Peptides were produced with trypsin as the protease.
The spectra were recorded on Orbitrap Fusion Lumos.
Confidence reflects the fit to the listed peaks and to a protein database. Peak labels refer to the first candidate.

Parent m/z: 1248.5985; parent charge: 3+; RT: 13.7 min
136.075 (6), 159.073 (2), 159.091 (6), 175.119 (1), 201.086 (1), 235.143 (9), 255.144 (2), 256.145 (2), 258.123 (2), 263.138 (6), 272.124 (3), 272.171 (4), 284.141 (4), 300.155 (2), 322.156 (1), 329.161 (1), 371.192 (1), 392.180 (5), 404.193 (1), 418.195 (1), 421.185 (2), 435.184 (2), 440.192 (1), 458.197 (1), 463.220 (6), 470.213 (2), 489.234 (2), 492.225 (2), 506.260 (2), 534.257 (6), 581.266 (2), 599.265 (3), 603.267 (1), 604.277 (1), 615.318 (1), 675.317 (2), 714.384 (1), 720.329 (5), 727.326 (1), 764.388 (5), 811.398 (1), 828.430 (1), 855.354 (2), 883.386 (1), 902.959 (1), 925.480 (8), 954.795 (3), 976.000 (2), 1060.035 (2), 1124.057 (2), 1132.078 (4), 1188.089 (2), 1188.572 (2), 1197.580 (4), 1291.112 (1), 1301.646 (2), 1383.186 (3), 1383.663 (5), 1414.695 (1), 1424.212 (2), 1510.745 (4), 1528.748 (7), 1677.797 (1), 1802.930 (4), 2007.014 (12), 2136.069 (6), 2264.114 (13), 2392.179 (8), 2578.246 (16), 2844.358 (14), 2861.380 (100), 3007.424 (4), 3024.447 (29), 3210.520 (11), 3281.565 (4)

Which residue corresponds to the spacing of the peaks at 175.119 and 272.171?
Spacing 97.052 -> proline (P), residue mass 97.053.

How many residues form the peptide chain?
Residues: 31.

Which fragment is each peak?
136.075 = Y immonium, 159.091 = W immonium, 175.119 = y(1), 201.086 = int. EA, 235.143 = a(2), 255.144 = y(2)-NH3, 256.145 = int. PW-CO, 258.123 = int. AW, 263.138 = b(2), 272.124 = int. EAA, 272.171 = y(2), 284.141 = int. PW, 300.155 = int. VEA, 329.161 = int. AAW, 371.192 = int. VEAA, 392.180 = b(3), 421.185 = int. AWY, 463.220 = b(4), 492.225 = int. AAWY, 506.260 = a(5), 534.257 = b(5), 615.318 = y(6), 714.384 = y(7), 720.329 = b(6), 764.388 = y(14)(2+), 811.398 = y(8)-NH3, 828.430 = y(8), 883.386 = b(7), 925.480 = y(9), 1132.078 = y(20)(2+), 1188.089 = y(21)-NH3(2+), 1510.745 = y(14)-NH3, 1802.930 = y(16), 2007.014 = y(18), 2392.179 = y(21), 2578.246 = y(22), 2844.358 = y(24)-NH3, 2861.380 = y(24), 3007.424 = y(25)-NH3, 3024.447 = y(25), 3210.520 = y(26), 3281.565 = y(27)

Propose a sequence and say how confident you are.
YVEAAWYPWWEQQGFFKPEYGRPNVSAANPR 99%

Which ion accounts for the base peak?
m/z 2861.380: y(24), the last 24 residues (PWWEQQGFFKPEYGRPNVSAANPR), charge 1+.